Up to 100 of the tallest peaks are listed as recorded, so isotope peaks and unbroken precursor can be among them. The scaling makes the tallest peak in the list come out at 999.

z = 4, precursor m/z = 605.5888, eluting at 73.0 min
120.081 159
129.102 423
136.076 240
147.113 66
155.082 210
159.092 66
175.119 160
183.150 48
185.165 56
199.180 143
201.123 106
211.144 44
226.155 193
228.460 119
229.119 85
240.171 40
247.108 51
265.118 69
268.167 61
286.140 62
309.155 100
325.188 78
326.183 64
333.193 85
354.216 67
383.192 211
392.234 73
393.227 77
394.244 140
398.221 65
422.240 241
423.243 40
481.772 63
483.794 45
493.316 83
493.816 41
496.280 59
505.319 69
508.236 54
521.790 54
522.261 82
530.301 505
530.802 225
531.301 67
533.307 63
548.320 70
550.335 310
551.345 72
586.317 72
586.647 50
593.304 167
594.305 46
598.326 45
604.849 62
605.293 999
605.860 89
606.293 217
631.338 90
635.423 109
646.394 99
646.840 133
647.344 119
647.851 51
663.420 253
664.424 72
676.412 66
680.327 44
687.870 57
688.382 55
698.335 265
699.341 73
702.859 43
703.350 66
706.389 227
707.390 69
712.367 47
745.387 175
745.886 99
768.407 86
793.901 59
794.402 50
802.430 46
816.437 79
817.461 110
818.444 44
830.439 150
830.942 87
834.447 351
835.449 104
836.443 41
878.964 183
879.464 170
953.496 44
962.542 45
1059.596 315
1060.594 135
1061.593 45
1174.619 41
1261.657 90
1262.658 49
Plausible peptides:
1. KLPPGGIPGIDLSDPKQLAEFAR (high, 99%)
PTMs: none | Intensity explained: 57% | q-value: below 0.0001 | Stretches of unproven order: K1-G5, G9-I10, A19-E20, F21-A22
Fragment annotation: y1 +R (175.119), y3 +FA (393.227), y5 +AE (593.304), y6 +L (706.389), y7 +Q (834.447), y8 +K (962.542), y8++ (481.772), y9 +P (1059.596), y9++ (530.301), y10 +D (1174.619), y11 +S (1261.657), y12++ +L (687.870), y13++ +D (745.387), y15++ +GI (830.439), y16++ +P (878.964), y16+++ (586.317), b5 (493.316), b6 +G (550.335), b7 +I (663.420), y6-H2O (688.382), y7-H2O (816.437), y9-NH3++ (521.790), b6-NH3 (533.307), b7-NH3 (646.394), a7 (635.423), int PG (155.082), int LP-CO (183.150), int LS (201.123), int LP (211.144), int PK (226.155), int ID (229.119), int GIP (268.167), int GID (286.140), int PPGG (309.155), int PGGI (325.188), int PKQ (354.216), int PGID (383.192), int PPGGI (422.240), int PGIDL (496.280), imm. F (120.081), int PPGGI 13C (423.243), y9++ 13C (530.802), y9++ 13C2 (531.301), y16+++ 13C (586.647), y5 13C (594.305), b7 13C (664.424), y6 13C (707.390), y13++ 13C (745.886), y15++ 13C (830.942), y7 13C (835.449), y16++ 13C (879.464), y9 13C (1060.594), y9 13C2 (1061.593), y11 13C (1262.658)

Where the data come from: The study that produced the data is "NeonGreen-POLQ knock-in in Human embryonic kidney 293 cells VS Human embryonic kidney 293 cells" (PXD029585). Taxonomy: Homo sapiens. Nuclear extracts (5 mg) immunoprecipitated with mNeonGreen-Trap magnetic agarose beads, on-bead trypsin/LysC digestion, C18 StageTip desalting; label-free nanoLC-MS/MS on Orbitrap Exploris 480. Recorded for this sample: strain: HEK-293T; material: nuclear extract; extract: mNeonGreen-Trap immunoprecipitation. Protein digestion was performed with trypsin. Acquired on Orbitrap Exploris 480 with HCD.